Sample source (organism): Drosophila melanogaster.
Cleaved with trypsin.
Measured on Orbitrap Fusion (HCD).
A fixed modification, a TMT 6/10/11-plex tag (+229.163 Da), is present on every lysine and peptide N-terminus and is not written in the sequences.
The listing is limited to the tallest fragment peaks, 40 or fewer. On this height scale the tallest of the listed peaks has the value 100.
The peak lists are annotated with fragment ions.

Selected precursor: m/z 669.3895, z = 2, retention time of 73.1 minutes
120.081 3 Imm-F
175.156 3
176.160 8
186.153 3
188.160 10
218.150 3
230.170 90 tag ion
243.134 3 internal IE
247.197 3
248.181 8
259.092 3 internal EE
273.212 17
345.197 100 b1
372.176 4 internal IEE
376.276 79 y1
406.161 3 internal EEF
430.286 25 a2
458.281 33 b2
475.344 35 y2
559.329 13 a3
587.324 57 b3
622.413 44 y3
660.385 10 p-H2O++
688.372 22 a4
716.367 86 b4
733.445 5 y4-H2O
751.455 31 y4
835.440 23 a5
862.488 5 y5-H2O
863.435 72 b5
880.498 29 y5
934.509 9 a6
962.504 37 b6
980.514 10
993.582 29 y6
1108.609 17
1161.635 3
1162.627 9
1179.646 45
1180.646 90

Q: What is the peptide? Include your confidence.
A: DIEEFVK (prob. 99%)

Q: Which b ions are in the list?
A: b1, b2, b3, b4, b5 and b6.